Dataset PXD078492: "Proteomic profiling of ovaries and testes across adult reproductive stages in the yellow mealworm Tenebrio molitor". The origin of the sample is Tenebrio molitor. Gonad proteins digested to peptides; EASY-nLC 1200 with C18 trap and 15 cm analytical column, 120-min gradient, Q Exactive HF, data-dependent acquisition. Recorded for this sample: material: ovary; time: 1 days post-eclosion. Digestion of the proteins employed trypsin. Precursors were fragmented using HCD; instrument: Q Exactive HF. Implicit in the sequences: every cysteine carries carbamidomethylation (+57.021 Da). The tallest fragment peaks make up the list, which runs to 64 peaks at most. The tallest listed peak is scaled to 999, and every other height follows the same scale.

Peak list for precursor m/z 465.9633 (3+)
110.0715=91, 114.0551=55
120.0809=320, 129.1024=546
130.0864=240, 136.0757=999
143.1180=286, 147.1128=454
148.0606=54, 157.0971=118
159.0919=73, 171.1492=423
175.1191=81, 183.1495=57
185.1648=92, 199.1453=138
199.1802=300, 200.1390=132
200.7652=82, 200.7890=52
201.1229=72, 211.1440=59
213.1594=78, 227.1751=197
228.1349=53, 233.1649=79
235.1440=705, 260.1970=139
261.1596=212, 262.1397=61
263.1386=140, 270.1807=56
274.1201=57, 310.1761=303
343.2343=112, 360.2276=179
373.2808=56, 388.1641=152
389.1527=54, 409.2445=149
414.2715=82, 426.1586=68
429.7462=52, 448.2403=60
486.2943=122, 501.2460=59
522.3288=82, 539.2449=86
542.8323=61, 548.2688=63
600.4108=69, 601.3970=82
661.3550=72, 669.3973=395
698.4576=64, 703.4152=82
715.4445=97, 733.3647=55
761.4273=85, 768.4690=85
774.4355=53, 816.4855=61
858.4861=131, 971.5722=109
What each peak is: 147.1128: y1 +K, 343.2343: y3 +PV, 698.4576: y6 +NLK, 858.4861: y7 +C, 429.7462: y7++, 971.5722: y8 +L, 486.2943: y8++, 542.8323: y9++ +L, 199.1453: b2 +VV, 129.1024: y1-H2O, 130.0864: y1-NH3, 171.1492: a2
Possible peptides: {"VVLLLCNLKPVK": 0.99}
Formula: C65H118N16O15S; Neutral mass: 1394.868 Da